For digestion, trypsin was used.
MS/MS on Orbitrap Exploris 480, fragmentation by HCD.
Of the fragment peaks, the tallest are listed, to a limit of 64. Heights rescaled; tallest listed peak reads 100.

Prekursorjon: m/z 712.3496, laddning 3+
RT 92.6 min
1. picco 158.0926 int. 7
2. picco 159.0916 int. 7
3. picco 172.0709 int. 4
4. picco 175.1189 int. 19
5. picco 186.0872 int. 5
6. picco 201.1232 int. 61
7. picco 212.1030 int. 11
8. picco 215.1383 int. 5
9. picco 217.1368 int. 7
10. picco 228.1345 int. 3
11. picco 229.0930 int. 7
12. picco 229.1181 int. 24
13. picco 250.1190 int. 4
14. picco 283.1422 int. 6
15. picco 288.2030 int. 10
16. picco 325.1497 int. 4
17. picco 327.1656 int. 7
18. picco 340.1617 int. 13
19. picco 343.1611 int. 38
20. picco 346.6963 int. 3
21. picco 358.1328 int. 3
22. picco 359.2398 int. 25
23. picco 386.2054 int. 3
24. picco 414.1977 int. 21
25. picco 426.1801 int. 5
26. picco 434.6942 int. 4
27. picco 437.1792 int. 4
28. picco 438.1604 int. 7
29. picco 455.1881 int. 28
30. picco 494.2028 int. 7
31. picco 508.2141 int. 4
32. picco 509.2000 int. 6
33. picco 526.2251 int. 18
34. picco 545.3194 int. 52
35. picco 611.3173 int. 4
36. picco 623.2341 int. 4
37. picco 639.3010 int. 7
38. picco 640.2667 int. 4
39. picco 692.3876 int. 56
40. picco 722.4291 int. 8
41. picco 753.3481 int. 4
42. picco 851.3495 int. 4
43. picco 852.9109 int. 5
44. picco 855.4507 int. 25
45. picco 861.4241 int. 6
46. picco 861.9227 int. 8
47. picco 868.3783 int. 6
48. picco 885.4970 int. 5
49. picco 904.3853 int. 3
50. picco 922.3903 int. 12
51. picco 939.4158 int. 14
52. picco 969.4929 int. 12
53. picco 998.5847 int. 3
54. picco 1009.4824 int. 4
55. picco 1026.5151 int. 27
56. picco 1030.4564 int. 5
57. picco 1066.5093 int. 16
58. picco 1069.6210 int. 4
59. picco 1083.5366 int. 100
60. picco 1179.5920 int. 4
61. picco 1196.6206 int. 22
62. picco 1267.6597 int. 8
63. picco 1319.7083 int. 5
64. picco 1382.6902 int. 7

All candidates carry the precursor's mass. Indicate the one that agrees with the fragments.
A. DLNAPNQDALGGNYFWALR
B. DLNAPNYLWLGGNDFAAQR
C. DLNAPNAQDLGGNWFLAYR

Option A: DLNAPNQDALGGNYFWALR.

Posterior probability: 99%
Assigned peaks:
ion	m/z
y1-NH3	158.0926
imm(W)	159.0916
GN internal	172.0709
y1	175.1189
NA internal	186.0872
a2	201.1232
PN internal	212.1030
LN internal	228.1345
GGN internal	229.0930
b2	229.1181
NAP internal	283.1422
y2	288.2030
b3-H2O	325.1497
PNQ internal	340.1617
b3	343.1611
y5 2+	346.6963
NQD internal	358.1328
y3	359.2398
a4	386.2054
b4	414.1977
PNQD internal	455.1881
PNQDA internal	526.2251
y4	545.3194
y5	692.3876
b7	753.3481
b8-NH3	851.3495
y15-NH3 2+	852.9109
y6	855.4507
y15 2+	861.4241
y15 2+ 13C	861.9227
b8	868.3783
b9-NH3	922.3903
b9	939.4158
y7	969.4929
y8-NH3	1009.4824
y8	1026.5151
y9-NH3	1066.5093
y9	1083.5366
y10-NH3	1179.5920
y10	1196.6206
y11	1267.6597
y12	1382.6902